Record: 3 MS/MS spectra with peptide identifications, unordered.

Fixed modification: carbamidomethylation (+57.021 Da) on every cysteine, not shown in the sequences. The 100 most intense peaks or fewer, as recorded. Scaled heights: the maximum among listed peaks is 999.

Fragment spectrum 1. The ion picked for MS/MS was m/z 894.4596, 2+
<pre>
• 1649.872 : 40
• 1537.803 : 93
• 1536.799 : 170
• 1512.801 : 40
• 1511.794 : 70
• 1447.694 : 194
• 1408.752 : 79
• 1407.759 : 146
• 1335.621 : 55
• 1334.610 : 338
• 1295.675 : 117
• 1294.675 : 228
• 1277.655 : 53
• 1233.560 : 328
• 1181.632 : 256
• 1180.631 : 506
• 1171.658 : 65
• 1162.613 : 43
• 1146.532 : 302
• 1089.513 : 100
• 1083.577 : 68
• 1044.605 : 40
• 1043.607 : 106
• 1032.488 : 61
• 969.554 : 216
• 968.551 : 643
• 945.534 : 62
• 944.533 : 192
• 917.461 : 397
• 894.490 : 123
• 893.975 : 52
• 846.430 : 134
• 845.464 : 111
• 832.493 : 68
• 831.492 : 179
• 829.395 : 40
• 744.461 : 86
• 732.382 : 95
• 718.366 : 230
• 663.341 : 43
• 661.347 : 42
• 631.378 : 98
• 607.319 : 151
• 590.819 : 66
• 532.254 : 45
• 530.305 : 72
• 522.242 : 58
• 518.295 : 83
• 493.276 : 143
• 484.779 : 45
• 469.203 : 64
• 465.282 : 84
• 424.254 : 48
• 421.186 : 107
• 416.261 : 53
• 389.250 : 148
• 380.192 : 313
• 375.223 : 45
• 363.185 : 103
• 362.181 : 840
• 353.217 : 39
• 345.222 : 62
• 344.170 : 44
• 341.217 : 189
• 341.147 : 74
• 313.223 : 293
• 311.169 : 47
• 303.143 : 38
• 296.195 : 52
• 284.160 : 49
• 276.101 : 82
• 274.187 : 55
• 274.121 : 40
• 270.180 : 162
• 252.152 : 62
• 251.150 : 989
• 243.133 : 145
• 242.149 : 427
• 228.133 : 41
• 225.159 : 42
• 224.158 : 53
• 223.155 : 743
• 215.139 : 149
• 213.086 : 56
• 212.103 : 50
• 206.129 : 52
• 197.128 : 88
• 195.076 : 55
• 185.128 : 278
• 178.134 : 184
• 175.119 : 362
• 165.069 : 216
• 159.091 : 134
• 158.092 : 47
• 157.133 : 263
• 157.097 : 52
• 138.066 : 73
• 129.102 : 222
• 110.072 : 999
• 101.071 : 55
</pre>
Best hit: HLEINPDHSIIETLR selected as M+1
ID confidence: probable
Not ruled out: none close
Calculated mass: 1785.9373 Da
Labelled peaks: 175.119 [y1+ +R], 389.250 [y3+ +TL], 518.295 [y4+ +E], 631.378 [y5+ +I], 744.461 [y6+ +I], 831.492 [y7+ +S], 968.551 [y8+ +H], 484.779 [y8++], 1083.577 [y9+ +D], 1180.631 [y10+ +P], 590.819 [y10++], 1294.675 [y11+ +N], 1407.759 [y12+ +I], 1536.799 [y13+ +E], 1649.872 [y14+ +L], 251.150 [b2+ +HL], 380.192 [b3+ +E], 493.276 [b4+ +I], 607.319 [b5+ +N], 158.092 [y1-NH3+], 1162.613 [y10-H2O+], 1277.655 [y11-NH3+], 362.181 [b3-H2O+], 223.155 [a2+], 465.282 [a4+], 893.975 [prec++], 197.128 [internal-TL-H2O], 212.103 [internal-NP], 213.086 [internal-PD], 215.139 [internal-TL], 228.133 [internal-IN], 243.133 [internal-LE], 663.341 [internal-PDHSII], 110.072 [imm(H)], 224.158 [a2+ iso1], 252.152 [b2+ iso1], 363.185 [b3-H2O+ iso1], 832.493 [y7+ iso1], 969.554 [y8+ iso1], 1181.632 [y10+ iso1], 1295.675 [y11+ iso1], 1408.752 [y12+ iso1], 1537.803 [y13+ iso1]

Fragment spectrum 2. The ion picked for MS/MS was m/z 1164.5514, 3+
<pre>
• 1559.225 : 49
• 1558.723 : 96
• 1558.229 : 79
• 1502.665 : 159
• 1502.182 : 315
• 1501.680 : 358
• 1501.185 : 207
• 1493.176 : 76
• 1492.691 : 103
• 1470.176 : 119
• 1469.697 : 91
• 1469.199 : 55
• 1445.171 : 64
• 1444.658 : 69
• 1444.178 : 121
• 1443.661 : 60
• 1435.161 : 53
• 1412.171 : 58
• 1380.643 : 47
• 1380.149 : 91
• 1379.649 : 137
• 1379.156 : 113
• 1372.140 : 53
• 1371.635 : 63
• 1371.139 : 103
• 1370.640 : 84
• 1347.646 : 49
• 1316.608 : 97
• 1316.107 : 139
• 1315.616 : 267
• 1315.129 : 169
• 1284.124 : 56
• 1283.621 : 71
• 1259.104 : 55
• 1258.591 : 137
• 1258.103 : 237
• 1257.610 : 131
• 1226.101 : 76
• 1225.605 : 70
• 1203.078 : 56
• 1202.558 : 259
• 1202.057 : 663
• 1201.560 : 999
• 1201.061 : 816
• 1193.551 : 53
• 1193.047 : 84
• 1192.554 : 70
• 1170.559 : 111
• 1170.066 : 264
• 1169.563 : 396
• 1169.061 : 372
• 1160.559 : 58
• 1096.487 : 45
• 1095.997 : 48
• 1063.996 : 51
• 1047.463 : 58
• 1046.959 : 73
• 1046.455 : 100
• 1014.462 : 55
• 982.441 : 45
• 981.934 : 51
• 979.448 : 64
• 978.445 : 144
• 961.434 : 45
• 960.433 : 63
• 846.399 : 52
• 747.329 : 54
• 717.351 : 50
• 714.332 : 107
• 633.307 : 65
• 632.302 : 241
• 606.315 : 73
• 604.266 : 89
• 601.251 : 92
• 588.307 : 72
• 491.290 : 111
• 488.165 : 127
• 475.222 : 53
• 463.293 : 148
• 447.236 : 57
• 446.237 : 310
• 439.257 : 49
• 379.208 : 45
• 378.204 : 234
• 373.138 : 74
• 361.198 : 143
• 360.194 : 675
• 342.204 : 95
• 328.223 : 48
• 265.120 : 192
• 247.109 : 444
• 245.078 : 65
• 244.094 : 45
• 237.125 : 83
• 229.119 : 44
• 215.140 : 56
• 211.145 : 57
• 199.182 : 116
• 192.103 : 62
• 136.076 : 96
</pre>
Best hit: YTLIDEQDIPLVESYSFEARM[+15.9949]EVDADGNGAK
ID confidence: secure
Not ruled out: none close
Calculated mass: 3490.6086 Da
Mass error: +6.8 ppm
Labelled peaks: 446.237 [y5+], 632.302 [y7+ +AD], 747.329 [y8+ +D], 846.399 [y9+ +V], 981.934 [y18++], 1046.455 [y19++ +E], 1095.997 [y20++ +V], 1201.061 [y22++ +PL], 1257.610 [y23++ +I], 1315.129 [y24++ +D], 1379.156 [y25++ +Q], 1443.661 [y26++ +E], 1501.185 [y27++ +D], 265.120 [b2+ +YT], 378.204 [b3+ +L], 491.290 [b4+ +I], 606.315 [b5+ +D], 978.445 [b8+ +EQD], 1014.462 [y19-CH4SO++], 1063.996 [y20-CH4SO++], 1169.061 [y22-CH4SO++], 1192.554 [y22-NH3++], 1225.605 [y23-CH4SO++], 1370.640 [y25-NH3++], 1435.161 [y26-NH3++], 1492.691 [y27-NH3++], 247.109 [b2-H2O+], 360.194 [b3-H2O+], 588.307 [b5-H2O+], 717.351 [b6-H2O+], 960.433 [b8-H2O+], 237.125 [a2+], 463.293 [a4+], 211.145 [internal-IP], 215.140 [internal-TL], 229.119 [internal-ID], 244.094 [internal-QD], 245.078 [internal-DE], 328.223 [internal-TLI], 342.204 [internal-LID], 373.138 [internal-DEQ], 439.257 [internal-DIPL], 488.165 [internal-DEQD], 136.076 [imm(Y)], 361.198 [b3-H2O+ iso1], 379.208 [b3+ iso1], 447.236 [y5+ iso1], 633.307 [y7+ iso1], 961.434 [b8-H2O+ iso1], 979.448 [b8+ iso1], 982.441 [y18++ iso1], 1046.959 [y19++ iso1], 1047.463 [y19++ iso2], 1169.563 [y22-CH4SO++ iso1], 1170.066 [y22-CH4SO++ iso2], 1170.559 [y22-CH4SO++ iso3], 1193.047 [y22-NH3++ iso1], 1193.551 [y22-NH3++ iso2], 1201.560 [y22++ iso1], 1202.057 [y22++ iso2], 1202.558 [y22++ iso3], 1226.101 [y23-CH4SO++ iso1], 1258.103 [y23++ iso1], 1371.139 [y25-NH3++ iso1], 1371.635 [y25-NH3++ iso2], 1372.140 [y25-NH3++ iso3], 1379.649 [y25++ iso1], 1380.149 [y25++ iso2], 1380.643 [y25++ iso3], 1501.680 [y27++ iso1], 1502.182 [y27++ iso2]

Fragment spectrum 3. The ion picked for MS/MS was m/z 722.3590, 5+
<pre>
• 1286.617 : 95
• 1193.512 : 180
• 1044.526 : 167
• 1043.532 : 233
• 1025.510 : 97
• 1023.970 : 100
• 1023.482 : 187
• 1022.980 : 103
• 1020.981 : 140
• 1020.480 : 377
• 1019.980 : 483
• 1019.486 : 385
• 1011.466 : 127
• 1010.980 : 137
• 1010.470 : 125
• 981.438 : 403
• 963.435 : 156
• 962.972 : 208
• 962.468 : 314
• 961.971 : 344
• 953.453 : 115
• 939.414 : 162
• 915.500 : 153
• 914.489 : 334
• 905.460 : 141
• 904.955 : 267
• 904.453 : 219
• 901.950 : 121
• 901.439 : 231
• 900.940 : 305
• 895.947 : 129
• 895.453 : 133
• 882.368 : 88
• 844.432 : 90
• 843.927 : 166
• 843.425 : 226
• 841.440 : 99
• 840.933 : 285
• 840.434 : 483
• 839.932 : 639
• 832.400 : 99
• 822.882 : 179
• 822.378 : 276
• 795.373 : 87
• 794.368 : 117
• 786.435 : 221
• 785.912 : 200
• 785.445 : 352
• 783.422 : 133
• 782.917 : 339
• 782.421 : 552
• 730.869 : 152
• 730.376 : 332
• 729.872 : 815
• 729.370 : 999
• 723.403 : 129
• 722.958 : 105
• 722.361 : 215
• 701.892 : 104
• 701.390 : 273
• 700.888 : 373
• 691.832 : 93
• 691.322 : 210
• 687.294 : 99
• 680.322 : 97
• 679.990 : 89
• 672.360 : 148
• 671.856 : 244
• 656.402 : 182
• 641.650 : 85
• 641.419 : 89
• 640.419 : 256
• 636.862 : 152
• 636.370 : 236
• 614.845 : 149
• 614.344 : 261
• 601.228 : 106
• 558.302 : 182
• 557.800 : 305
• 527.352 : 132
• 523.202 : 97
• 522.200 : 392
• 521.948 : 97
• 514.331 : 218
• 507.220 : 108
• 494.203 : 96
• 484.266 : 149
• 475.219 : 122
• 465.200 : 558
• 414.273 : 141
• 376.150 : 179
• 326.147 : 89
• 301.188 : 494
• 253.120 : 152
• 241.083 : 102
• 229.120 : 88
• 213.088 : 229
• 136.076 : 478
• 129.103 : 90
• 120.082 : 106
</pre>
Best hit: KRILEPDDFLDDLDDEDYEEDTPKRRGKGK
ID confidence: probable
Not ruled out: none close
Calculated mass: 3606.7438 Da
Mass error: +4.1 ppm
Labelled peaks: 514.331 [y9++], 636.370 [y11++ +ED], 700.888 [y12++ +E], 782.421 [y13++ +Y], 521.948 [y13+++], 839.932 [y14++ +D], 904.453 [y15++ +E], 961.971 [y16++ +D], 641.650 [y16+++], 1019.486 [y17++ +D], 679.990 [y17+++], 794.368 [y20+++ +DDL], 640.419 [b5+], 484.266 [b8++ +PDD], 557.800 [b9++ +F], 614.344 [b10++ +L], 671.856 [b11++ +D], 729.370 [b12++ +D], 785.912 [b13++ +L], 843.425 [b14++ +D], 900.940 [b15++ +D], 1022.980 [b17++ +ED], 129.103 [y1-H2O+], 895.453 [y15-H2O++], 953.453 [y16-NH3++], 1010.470 [y17-H2O++], 722.361 [prec^5], 213.088 [internal-PD], 229.120 [internal-LD], 120.082 [imm(F)], 136.076 [imm(Y)], 558.302 [b9++ iso1], 614.845 [b10++ iso1], 641.419 [b5+ iso1], 672.360 [b11++ iso1], 680.322 [y17+++ iso1], 701.390 [y12++ iso1], 701.892 [y12++ iso2], 729.872 [b12++ iso1], 730.376 [b12++ iso2], 782.917 [y13++ iso1], 783.422 [y13++ iso2], 840.434 [y14++ iso1], 840.933 [y14++ iso2], 841.440 [y14++ iso3], 843.927 [b14++ iso1], 844.432 [b14++ iso2], 895.947 [y15-H2O++ iso1], 901.439 [b15++ iso1], 904.955 [y15++ iso1], 905.460 [y15++ iso2], 962.468 [y16++ iso1], 962.972 [y16++ iso2], 1010.980 [y17-H2O++ iso1], 1019.980 [y17++ iso1], 1020.480 [y17++ iso2], 1020.981 [y17++ iso3], 1023.482 [b17++ iso1]

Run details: The sample was obtained from Homo sapiens. Proteins were digested with trypsin. Frag. method: HCD.